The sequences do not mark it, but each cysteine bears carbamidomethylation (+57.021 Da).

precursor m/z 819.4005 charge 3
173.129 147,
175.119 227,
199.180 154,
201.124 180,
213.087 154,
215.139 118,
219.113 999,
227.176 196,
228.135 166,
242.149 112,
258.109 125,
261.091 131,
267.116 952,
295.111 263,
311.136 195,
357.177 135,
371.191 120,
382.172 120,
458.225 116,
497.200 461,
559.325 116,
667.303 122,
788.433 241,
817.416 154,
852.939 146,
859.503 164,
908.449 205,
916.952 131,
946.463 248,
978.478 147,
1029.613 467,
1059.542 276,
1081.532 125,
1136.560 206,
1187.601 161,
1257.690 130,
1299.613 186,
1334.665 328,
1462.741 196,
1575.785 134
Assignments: y4+ 559.325; y6+ 817.416; y7+ 946.463; y8+ 1059.542; y9+ 1187.601; y10+ 1334.665; y11+ 1462.741; y12+ 1575.785; y13++ 852.939; y14++ 916.952; y17++ 1081.532; b2+ 295.111; y14-NH3++ 908.449; a2+ 267.116; int(VQE) 357.177; int(QEL) 371.191; int(ETVQ) 458.225
Hits: {"YMETVQELQFQIEEEQRQK": "99%"}
PTMs: none
Chemical formula: C106H166N28O37S
Mass error: +4.4 ppm
Bonds covered: 11 of 18
Protein match: Myosin-3 (myo-3, P12844)
Species: Caenorhabditis elegans
Observed mass: 2455.180 Da
Order not fixed by the main ion series: Y1-M2, E3-V5, Q16-K19

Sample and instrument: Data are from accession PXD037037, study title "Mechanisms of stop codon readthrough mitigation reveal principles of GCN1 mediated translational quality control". The study's record names Caenorhabditis elegans and Homo sapiens. Proteins were subjected to digestion with trypsin. Fragmentation: HCD; instrument: Q Exactive HF.